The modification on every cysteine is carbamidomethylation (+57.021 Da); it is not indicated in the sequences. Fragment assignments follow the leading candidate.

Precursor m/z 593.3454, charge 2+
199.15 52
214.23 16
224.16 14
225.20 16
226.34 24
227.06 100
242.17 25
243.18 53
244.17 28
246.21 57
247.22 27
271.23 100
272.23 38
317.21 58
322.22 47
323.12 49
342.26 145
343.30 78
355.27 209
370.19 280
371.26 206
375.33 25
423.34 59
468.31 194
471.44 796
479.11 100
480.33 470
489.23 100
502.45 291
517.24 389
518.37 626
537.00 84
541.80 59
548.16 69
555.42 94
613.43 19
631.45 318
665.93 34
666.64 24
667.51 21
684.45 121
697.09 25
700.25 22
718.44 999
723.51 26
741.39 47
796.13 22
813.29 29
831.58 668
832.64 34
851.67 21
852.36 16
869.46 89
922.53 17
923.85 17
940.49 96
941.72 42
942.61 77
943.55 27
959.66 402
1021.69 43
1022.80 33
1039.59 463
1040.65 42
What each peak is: 718.44 -> y6; 471.44 -> y8-H2O^2; 831.58 -> y7; 480.33 -> y8^2; 959.66 -> y8; 631.45 -> y5; 355.27 -> b3; 468.31 -> b4; 227.06 -> b2; 271.23 -> y2-NH3; 555.42 -> b5; 942.61 -> y8-NH3; 199.15 -> a2; 832.64 -> y7+i; 943.55 -> y8-NH3+i; 613.43 -> y5-H2O
Candidate: (ac)-LAKISDDIIR - doubtful, 30% / something else - leaning, 70%
Observed mass: 1184.676 Da

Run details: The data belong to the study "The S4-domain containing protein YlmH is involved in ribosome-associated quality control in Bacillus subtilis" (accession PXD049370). Taxonomy: Bacillus subtilis subsp. subtilis str. 168. Experimental condition: strain: 168; material: cells; medium: LB; extract: anti-FLAG affinity pull-down, in-gel tryptic digest. Proteins were proteolysed with trypsin. Analysis was carried out on Q Exactive Plus. Fragments were measured at unit resolution, so match them within 0.5 m/z.